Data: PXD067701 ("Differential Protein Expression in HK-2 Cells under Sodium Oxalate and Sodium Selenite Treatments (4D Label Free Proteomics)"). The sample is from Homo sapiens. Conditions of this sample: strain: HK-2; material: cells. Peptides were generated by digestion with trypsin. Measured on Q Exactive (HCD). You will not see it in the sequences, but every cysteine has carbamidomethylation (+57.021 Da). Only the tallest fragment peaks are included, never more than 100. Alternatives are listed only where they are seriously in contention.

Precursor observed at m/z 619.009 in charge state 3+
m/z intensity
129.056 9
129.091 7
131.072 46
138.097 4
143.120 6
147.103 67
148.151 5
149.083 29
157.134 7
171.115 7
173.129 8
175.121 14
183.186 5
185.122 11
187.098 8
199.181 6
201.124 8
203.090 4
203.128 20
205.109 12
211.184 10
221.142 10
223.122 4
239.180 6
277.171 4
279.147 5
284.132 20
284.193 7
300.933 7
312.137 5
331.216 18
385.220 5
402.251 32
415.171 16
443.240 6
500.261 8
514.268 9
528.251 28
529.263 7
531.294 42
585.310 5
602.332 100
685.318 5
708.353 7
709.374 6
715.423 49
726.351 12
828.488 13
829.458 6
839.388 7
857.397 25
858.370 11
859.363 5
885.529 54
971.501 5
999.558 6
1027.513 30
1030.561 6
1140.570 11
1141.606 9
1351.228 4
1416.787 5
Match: DPAMLPTMIGLLAEAGVR (prob. 99%)
Molecular formula: C81H139N21O24S2; Bond coverage: 13 of 17; Species: Homo sapiens; Peptide ends: one end was not made by the enzyme
Annotation: {"602.332": "y6", "885.529": "y9", "715.423": "y7", "531.294": "y5", "402.251": "y4", "1027.513": "b10", "528.251": "b5", "857.397": "b8", "284.132": "b3", "331.216": "y3", "415.171": "b4", "175.121": "y1", "828.488": "y8", "726.351": "b7", "1140.570": "b11", "514.268": "y5-NH3", "500.261": "a5", "171.115": "int IG", "839.388": "b8-H2O", "708.353": "b7-H2O", "443.240": "int MLPT", "143.120": "int IG-CO", "385.220": "y4-NH3", "585.310": "y6-NH3"}